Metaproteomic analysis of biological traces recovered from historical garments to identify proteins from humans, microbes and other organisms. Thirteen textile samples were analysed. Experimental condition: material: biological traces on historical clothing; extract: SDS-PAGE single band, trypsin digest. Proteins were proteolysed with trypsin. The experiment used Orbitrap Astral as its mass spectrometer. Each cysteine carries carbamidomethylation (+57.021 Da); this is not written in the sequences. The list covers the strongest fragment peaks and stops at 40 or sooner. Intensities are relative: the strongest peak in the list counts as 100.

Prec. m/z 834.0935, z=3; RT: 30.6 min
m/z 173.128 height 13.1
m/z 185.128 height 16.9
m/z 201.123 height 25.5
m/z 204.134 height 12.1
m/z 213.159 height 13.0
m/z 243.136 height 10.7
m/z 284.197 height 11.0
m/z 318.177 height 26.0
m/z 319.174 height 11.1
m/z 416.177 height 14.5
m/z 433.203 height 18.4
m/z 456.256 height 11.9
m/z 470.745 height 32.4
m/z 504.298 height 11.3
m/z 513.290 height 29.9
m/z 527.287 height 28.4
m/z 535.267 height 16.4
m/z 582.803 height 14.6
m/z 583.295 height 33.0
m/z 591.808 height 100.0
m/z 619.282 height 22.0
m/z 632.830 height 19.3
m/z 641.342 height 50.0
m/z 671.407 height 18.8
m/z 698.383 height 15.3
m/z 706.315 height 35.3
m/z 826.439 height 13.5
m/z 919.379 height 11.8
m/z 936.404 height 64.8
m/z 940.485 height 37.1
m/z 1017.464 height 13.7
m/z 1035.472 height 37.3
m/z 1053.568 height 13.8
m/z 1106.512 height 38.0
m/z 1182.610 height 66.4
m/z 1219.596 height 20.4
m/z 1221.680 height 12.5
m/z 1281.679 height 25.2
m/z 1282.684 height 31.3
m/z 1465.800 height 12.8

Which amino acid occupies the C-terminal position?
Lysine, i.e. K.

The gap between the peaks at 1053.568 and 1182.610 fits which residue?
The gap equals 129.042 and corresponds to glutamate (E), which has a residue mass of 129.043.

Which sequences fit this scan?
IADRIEQNLEVLAVTESWDNGK (secure, 99%)

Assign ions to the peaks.
173.128 (internal VT-CO), 185.128 (b2), 201.123 (internal VT), 204.134 (y2), 213.159 (internal VL), 243.136 (internal IE), 284.197 (internal VLA), 318.177 (y3), 416.177 (y4-NH3), 433.203 (y4), 456.256 (b4), 470.745 (b8^2), 527.287 (b9^2), 582.803 (b10-H2O^2), 583.295 (b10-NH3^2), 591.808 (b10^2), 619.282 (y5), 632.830 (b11-NH3^2), 641.342 (b11^2), 698.383 (b6), 706.315 (y6), 826.439 (b7), 919.379 (y8-NH3), 936.404 (y8), 940.485 (b8), 1017.464 (y9-H2O), 1035.472 (y9), 1053.568 (b9), 1106.512 (y10), 1182.610 (b10), 1219.596 (y11), 1281.679 (b11), 1282.684 (b11 M+1), 1465.800 (b13)

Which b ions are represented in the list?
b2, b4, b6, b7, b8, b9, b10, b11 and b13.

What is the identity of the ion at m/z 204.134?
m/z 204.134 is due to y2, that is, the last 2 residues (GK), charge 1+.